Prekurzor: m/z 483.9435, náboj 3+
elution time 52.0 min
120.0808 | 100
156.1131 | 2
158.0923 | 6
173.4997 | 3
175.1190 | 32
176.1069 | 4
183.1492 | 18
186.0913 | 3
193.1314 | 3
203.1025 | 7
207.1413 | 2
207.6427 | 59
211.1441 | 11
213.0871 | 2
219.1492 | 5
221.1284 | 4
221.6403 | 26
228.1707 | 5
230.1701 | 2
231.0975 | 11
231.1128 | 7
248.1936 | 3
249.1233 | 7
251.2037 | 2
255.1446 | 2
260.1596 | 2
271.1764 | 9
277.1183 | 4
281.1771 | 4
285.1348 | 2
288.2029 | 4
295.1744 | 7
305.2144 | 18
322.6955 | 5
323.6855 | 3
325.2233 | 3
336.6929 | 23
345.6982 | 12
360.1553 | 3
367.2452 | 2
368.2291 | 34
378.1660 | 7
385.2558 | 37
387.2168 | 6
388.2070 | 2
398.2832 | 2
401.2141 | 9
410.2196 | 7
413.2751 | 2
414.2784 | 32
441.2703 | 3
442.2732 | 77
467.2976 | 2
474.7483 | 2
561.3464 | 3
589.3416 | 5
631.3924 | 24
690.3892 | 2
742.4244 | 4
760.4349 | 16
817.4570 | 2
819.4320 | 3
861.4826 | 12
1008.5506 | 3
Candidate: [TMTpro]-HFTEFVPLR
Estimated confidence: 99%
Molecular formula: C63[13C]7H105N15[15N]2O16
Precursor mass error: -1.0 ppm
Bonds covered: 7 of 8
From protein: V-type proton ATPase catalytic subunit A (Atp6v1a, A0A1W2Q641)
Taxon: Rattus norvegicus
Precursor neutral mass: 1448.809 Da
Residues whose order the peaks leave open: F5-V6
Peaks accounted for: 120.08 immonium F, 158.09 y1-NH3+, 175.12 y1+, 183.15 int PL-CO, 193.13 y3++, 203.10 int TE-CO, 211.14 int PL, 213.09 int TE-H2O, 221.13 int FT-CO, 221.64 b1++, 231.10 int TE, 231.11 int FT-H2O, 249.12 int FT, 271.18 y2-NH3+, 277.12 int EF, 288.20 y2+, 295.17 b2++, 305.21 cleaved tag, 336.69 b3-H2O++, 345.70 b3++, 360.16 int FTE-H2O, 367.25 y3-H2O+, 368.23 y3-NH3+, 378.17 int FTE, 385.26 y3+, 401.21 b4-H2O++, 410.22 b4++, 414.28 a1+, 442.27 b1+, 467.30 y4-NH3+, 474.75 b5-H2O++, 561.35 a2+, 589.34 b2+, 631.39 y5+, 690.39 b3+, 742.42 y6-H2O+, 760.43 y6+, 819.43 b4+, 861.48 y7+, 1008.55 y8+

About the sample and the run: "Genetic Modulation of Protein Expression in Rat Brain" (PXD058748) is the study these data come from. The sample was taken from Rattus norvegicus. Conditions of this sample: material: whole brain. Protein digestion was performed with trypsin. Note that the data were acquired on Orbitrap Fusion with HCD fragmentation.